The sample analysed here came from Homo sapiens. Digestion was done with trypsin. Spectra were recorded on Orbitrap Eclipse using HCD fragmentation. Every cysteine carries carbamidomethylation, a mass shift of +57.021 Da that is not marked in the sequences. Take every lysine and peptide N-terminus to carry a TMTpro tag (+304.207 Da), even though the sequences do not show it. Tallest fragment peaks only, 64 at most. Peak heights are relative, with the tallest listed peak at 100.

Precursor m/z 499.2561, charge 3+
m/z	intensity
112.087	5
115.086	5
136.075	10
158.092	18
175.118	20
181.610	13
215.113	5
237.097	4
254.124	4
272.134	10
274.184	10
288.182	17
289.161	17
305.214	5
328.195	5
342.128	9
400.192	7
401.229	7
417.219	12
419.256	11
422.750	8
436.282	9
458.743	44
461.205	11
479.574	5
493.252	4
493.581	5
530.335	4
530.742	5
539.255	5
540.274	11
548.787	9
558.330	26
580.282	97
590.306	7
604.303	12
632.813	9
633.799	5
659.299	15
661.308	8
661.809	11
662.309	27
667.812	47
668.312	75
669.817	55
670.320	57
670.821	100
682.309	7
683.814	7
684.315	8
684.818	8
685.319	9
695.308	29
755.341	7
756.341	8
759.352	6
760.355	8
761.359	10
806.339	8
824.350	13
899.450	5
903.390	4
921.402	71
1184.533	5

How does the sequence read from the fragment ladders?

The uncharged mass of the precursor at m/z 499.2561 (3+) is 1494.746 Da.

Series: y; read from: C-terminus; start: water plus a proton (19.018):
y1 175.118: +156.100 = R
y? 289.161: +114.043 = a gap consistent with N, or G + G
y? 417.219: +128.058 = Q
y? 580.282: +163.063 = Y
y? 695.308: +115.026 = D
y? 824.350: +129.042 = E
y? 921.402: +97.052 = P
Subtract the last y ion from the whole peptide (MH+): 574.35 = a gap (could be N + R, after taking off the terminal +304.21, in either order)

Reading, N- to C-terminus: {574.35}PEDYQ{114.043}R (unresolved stretches are given as masses).

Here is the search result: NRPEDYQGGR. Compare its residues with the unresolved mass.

Gap 574.35 -> [TMTpro]-NR (574.351)
Gap 114.043 -> GG (114.043)
The whole peptide comes to 1494.750 Da, against 1494.746 measured.

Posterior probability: 99%
Fragment ions: 112.087 is imm. R-NH3, 136.075 is imm. Y, 158.092 is y(1)-NH3, 175.118 is y(1), 215.113 is y(2)-NH3, 272.134 is y(3)-NH3, 288.182 is b(2)^2+, 289.161 is y(3), 305.214 is whole tag, 328.195 is b(3)-NH3^2+, 342.128 is internal-PED, 400.192 is y(4)-NH3, 401.229 is b(4)^2+, 417.219 is y(4), 419.256 is b(1), 458.743 is b(5)^2+, 461.205 is y(8)^2+, 493.252 is parent-H2O^3+, 493.581 is parent-NH3^3+, 530.742 is y(9)-NH3^2+, 539.255 is y(9)^2+, 540.274 is b(6)^2+, 558.330 is b(2)-NH3, 580.282 is y(5), 604.303 is b(7)^2+, 632.813 is b(8)^2+, 695.308 is y(6), 806.339 is y(7)-H2O, 824.350 is y(7), 899.450 is b(5)-NH3, 903.390 is y(8)-H2O, 921.402 is y(8)